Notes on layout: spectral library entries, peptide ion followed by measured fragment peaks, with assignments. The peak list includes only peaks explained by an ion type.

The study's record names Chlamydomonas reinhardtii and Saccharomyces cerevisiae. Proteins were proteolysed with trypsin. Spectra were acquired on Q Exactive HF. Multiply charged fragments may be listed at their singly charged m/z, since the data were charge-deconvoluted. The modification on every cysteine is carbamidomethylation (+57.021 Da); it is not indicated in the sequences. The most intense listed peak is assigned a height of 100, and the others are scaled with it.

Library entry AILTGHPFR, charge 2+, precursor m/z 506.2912
	70.066 / 16 imm. P
	86.097 / 100 imm. L/I
	110.072 / 26 imm. H
	120.081 / 14 imm. F
	157.134 / 70 a2
	159.077 / 4 int TG
	175.119 / 25 y1
	185.129 / 51 b2
	187.144 / 5 int LT-28
	197.129 / 6 int LT-18
	199.181 / 14 int IL-28
	215.139 / 8 int LT
	227.176 / 5 int IL
	298.213 / 5 b3
	307.164 / 3 y5^2
	402.214 / 5 y3-17
	409.220 / 4 int LTGH
	419.240 / 28 y3
	556.299 / 13 y4
	613.319 / 22 y5
	714.368 / 45 y6
	810.418 / 4 y7-17
	827.452 / 54 y7
Conf.: very high, 99%